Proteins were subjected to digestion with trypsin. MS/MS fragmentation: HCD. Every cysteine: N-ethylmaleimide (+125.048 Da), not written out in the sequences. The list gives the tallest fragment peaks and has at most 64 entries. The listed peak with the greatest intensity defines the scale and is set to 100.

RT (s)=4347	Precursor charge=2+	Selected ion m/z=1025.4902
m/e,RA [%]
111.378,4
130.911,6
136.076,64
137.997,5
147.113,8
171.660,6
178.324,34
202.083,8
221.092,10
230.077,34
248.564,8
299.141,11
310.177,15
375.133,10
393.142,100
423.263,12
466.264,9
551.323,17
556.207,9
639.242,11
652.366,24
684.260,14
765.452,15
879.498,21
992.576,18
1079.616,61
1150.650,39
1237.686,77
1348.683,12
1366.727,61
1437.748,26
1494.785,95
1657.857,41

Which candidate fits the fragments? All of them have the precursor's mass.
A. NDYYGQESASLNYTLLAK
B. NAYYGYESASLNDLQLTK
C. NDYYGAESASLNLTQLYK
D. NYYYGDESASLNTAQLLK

C

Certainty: 99%
Explained peaks: 393.142 b3; 1494.785 y14; 1237.686 y11; 136.076 Y immonium; 1079.616 y9; 1366.727 y12; 1657.857 y15; 1150.650 y10; 230.077 b2; 1437.748 y13; 652.366 y5; 879.498 y7; 992.576 y8; 551.323 y4; 310.177 y2; 765.452 y6; 684.260 b6; 423.263 y3; 375.133 b3-H2O; 221.092 internal-YG; 556.207 b4; 202.083 a2; 147.113 y1